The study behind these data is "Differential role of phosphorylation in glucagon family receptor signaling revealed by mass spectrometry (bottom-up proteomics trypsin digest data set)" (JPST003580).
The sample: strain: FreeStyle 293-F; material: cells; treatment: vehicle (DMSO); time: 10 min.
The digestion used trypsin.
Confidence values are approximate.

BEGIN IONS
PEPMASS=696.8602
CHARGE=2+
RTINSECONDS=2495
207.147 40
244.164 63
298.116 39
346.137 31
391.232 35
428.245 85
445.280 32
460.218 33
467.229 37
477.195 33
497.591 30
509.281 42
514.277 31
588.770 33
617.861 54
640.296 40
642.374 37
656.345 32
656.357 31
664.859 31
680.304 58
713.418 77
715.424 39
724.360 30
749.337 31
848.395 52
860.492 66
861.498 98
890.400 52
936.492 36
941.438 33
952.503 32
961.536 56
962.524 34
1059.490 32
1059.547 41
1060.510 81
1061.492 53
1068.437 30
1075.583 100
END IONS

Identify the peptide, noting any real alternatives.
(+57.02)-IM(+15.99)NTFSVVPSPK
Probability: 0.85

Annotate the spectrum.
y2+: 244.164
y4+: 428.245
y7+: 713.418
y8+: 860.492
y9+: 961.536
y10+: 1075.583
b5+: 680.304
b6-H2O+: 749.337
b7-H2O+: 848.395
prec-CH4SO++: 664.859

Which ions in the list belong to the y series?
y2, y4, y7, y8, y9 and y10.

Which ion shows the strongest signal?
That's y10+ at m/z 1075.583, in other words the last 10 residues (NTFSVVPSPK), charge 1+.